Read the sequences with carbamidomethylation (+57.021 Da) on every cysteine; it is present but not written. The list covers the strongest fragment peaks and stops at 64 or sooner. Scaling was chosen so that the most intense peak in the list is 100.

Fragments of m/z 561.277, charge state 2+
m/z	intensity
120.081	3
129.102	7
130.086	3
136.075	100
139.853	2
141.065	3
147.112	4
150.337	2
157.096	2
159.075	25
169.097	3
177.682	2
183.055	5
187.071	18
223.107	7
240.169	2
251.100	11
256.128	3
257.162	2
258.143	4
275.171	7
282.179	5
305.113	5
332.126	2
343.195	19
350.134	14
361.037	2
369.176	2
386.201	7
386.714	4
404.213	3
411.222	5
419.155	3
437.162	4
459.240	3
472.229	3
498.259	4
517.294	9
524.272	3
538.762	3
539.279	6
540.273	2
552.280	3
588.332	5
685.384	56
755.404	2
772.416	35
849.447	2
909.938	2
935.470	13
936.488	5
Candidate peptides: {"DAYSPALEQK": 0.99}
PTMs: none
Formula: C49H76N12O18
Calculated mass: 1120.5401 Da
Matched intensity: 87%
Backbone bonds with an ion: 8 of 9
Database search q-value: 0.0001
Protein: GATA-type domain-containing protein (lin-66, O62020)
Location: 200-209
Species: Caenorhabditis elegans
Fragment matches: 129.102 (y1-H2O); 130.086 (y1-NH3); 136.075 (imm(Y)); 147.112 (y1); 159.075 (a2); 169.097 (internal PA); 187.071 (b2); 223.107 (internal YS-CO); 251.100 (internal YS); 256.128 (internal SPA); 257.162 (y2-H2O); 258.143 (y2-NH3); 275.171 (y2); 282.179 (internal PAL); 332.126 (b3-H2O); 343.195 (y6++); 350.134 (b3); 386.201 (y3-H2O); 386.714 (y7++); 404.213 (y3); 411.222 (internal PALE); 419.155 (b4-H2O); 437.162 (b4); 459.240 (y8-H2O++); 517.294 (y4); 539.279 (internal PALEQ); 588.332 (y5); 685.384 (y6); 772.416 (y7); 935.470 (y8)

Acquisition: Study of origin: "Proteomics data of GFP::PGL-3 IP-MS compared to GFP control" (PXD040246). This one is from Caenorhabditis elegans. Conditions of this sample: material: embryos; treatment: heat stress (26 °C); extract: GFP-Trap immunoprecipitation. Proteolysis was carried out with trypsin. The mass spectrometer used was Orbitrap Exploris 480, with HCD as the fragmentation method.